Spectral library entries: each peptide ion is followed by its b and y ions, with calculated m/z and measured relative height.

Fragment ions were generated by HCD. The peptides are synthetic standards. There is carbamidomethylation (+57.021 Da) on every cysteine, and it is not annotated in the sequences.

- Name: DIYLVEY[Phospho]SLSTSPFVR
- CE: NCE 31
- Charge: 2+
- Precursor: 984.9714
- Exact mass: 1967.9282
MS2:
(175.119,17) [y1]|(229.118,42) [b2]|(274.187,3) [y2]|(392.182,100) [b3]|(421.256,2) [y3]
(505.266,49) [b4]|(518.309,52) [y4]|(604.334,15) [b5]|(605.341,45) [y5]|(706.388,33) [y6]
(793.420,62) [y7]|(906.504,21) [y8]|(976.406,3) [b7]|(993.536,38) [y9]|(1063.438,3) [b8]
(1236.566,36) [y10]|(1365.609,47) [y11]|(1464.677,53) [y12]|(1577.761,8) [y13]
//

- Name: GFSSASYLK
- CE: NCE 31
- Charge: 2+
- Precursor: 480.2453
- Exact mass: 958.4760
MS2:
(147.113,14) [y1]|(205.097,26) [b2]|(260.197,15) [y2]|(292.129,5) [b3]|(423.260,9) [y3]
(450.198,3) [b5]|(510.292,18) [y4]|(581.329,21) [y5]|(668.361,30) [y6]|(755.393,100) [y7]
//

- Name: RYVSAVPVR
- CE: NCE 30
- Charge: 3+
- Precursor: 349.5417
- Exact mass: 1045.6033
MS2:
(175.119,30) [y1]|(186.124,17) [y3 2+]|(274.187,14) [y2]|(320.172,5) [b2]|(371.240,100) [y3]
(419.240,5) [b3]|(470.309,6) [y4]|(506.272,13) [b4]|(541.346,3) [y5]|(577.309,60) [b5]
(628.378,1) [y6]|(676.378,2) [b6]
//

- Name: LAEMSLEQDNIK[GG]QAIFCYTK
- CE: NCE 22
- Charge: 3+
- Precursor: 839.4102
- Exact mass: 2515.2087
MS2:
(147.113,9) [y1]|(185.128,60) [b2]|(314.171,56) [b3]|(445.212,17) [b4]|(532.244,16) [b5]
(571.254,13) [y4]|(636.824,50) [y9 2+]|(645.328,12) [b6]|(693.366,19) [y10 2+]|(718.323,38) [y5]
(743.864,15) [b12 2+]|(750.387,11) [y11 2+]|(774.370,20) [b7]|(807.893,33) [b13 2+]|(831.407,77) [y6]
(843.412,21) [b14 2+]|(871.930,41) [y13 2+]|(902.429,63) [b8]|(936.451,76) [y14 2+]|(992.993,53) [y15 2+]
(1030.503,54) [y8]|(1036.510,99) [y16 2+]|(1102.030,100) [y17 2+]|(1166.551,84) [y18 2+]|(1202.070,23) [y19 2+]
(1244.583,26) [b11]|(1272.641,11) [y9]
//

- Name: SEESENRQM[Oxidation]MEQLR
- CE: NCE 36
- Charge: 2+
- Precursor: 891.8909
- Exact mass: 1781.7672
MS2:
(175.119,100) [y1]|(217.082,75) [b2]|(288.203,17) [y2]|(346.124,8) [b3]|(416.262,50) [y3]
(545.304,8) [y4]|(676.345,8) [y5]|(823.380,50) [y6]|(832.343,25) [b7]|(960.402,8) [b8]
//

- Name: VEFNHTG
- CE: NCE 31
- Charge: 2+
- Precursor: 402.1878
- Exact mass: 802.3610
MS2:
(177.087,12) [y2]|(229.118,67) [b2]|(314.146,100) [y3]|(428.189,35) [y4]|(575.257,49) [y5]
(704.300,50) [y6]
//

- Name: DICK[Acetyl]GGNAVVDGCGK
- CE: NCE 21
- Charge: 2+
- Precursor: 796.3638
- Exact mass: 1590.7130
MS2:
(204.134,9) [y2]|(229.118,3) [b2]|(389.149,14) [b3]|(421.186,15) [y4]|(536.213,29) [y5]
(559.254,12) [b4]|(602.293,2) [y12 2+]|(616.276,6) [b5]|(635.282,31) [y6]|(673.297,4) [b6]
(682.308,100) [y13 2+]|(734.350,18) [y7]|(738.850,2) [y14 2+]|(805.387,6) [y8]|(858.377,10) [b8]
(919.430,3) [y9]|(957.446,12) [b9]|(976.452,15) [y10]|(1033.473,52) [y11]|(1056.514,12) [b10]
(1171.541,7) [b11]|(1203.579,18) [y12]|(1363.609,6) [y13]|(1388.593,3) [b13]
//

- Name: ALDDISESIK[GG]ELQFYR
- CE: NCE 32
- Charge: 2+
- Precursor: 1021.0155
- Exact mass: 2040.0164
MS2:
(175.119,11) [y1]|(185.128,24) [b2]|(300.155,13) [b3]|(338.182,14) [y2]|(415.182,74) [b4]
(485.251,30) [y3]|(528.266,12) [b5]|(613.309,30) [y4]|(615.298,6) [b6]|(649.349,3) [y9 2+]
(726.393,30) [y5]|(744.341,2) [b7]|(757.386,6) [y11 2+]|(813.928,3) [y12 2+]|(831.373,5) [b8]
(855.436,45) [y6]|(871.441,2) [y13 2+]|(928.955,4) [y14 2+]|(944.457,2) [b9]|(1097.574,72) [y7]
(1186.595,2) [b10]|(1210.658,28) [y8]|(1297.690,70) [y9]|(1315.638,2) [b11]|(1426.733,37) [y10]
(1428.722,2) [b12]|(1513.765,100) [y11]|(1626.849,6) [y12]|(1741.875,3) [y13]
//

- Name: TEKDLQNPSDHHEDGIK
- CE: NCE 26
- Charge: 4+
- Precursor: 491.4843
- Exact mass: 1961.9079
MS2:
(147.113,5) [y1]|(231.098,7) [b2]|(317.218,6) [y3]|(349.677,7) [y6 2+]|(358.185,8) [b6 2+]
(359.193,1) [b3]|(378.844,22) [y10 3+]|(415.206,5) [b7 2+]|(416.858,4) [y11 3+]|(418.206,14) [y7 2+]
(432.245,2) [y4]|(474.219,6) [b4]|(475.720,3) [y8 2+]|(519.236,9) [y9 2+]|(561.288,3) [y5]
(567.762,100) [y10 2+]|(578.280,20) [y15 3+]|(587.304,7) [b5]|(621.294,7) [y16 3+]|(624.784,31) [y11 2+]
(698.347,5) [y6]|(715.362,13) [b6]|(802.869,2) [y14 2+]|(829.405,4) [b7]|(835.406,2) [y7]
(950.433,1) [y8]|(1037.465,1) [y9]
//

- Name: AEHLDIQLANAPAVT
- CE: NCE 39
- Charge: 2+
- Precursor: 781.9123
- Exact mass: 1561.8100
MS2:
(110.071,31) [immonium H]|(120.066,6) [y1]|(201.087,3) [b2]|(219.134,23) [y2]|(290.171,2) [y3]
(338.146,83) [b3]|(387.224,30) [y4]|(404.203,21) [b7 2+]|(451.230,29) [b4]|(458.261,2) [y5]
(460.745,16) [b8 2+]|(553.285,3) [b10 2+]|(566.257,100) [b5]|(588.804,15) [b11 2+]|(679.341,56) [b6]
(807.400,75) [b7]|(920.484,29) [b8]|(991.521,21) [b9]|(1105.564,12) [b10]|(1176.601,12) [b11]
//

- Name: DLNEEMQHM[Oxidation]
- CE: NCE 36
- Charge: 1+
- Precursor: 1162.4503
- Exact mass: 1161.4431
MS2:
(166.053,11) [y1]|(229.118,12) [b2]|(303.112,100) [y2]|(343.161,20) [b3]|(431.171,8) [y3]
(472.204,31) [b4]|(562.211,17) [y4]|(601.246,51) [b5]|(691.254,7) [y5]|(732.287,26) [b6]
(860.345,9) [b7]|(934.339,5) [y7]|(997.404,17) [b8]
//

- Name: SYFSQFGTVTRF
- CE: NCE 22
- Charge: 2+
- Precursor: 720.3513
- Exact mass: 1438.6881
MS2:
(166.086,2) [y1]|(251.103,61) [b2]|(322.187,13) [y2]|(398.171,38) [b3]|(423.235,31) [y3]
(478.253,6) [y8 2+]|(485.203,14) [b4]|(521.769,5) [y9 2+]|(522.303,21) [y4]|(595.304,57) [y10 2+]
(613.262,17) [b5]|(623.351,18) [y5]|(637.812,22) [b11 2+]|(676.835,6) [y11 2+]|(680.373,100) [y6]
(760.330,25) [b6]|(817.352,5) [b7]|(827.441,96) [y7]|(918.399,4) [b8]|(955.500,31) [y8]
(1017.468,5) [b9]|(1042.532,77) [y9]|(1118.515,4) [b10]|(1189.600,51) [y10]
//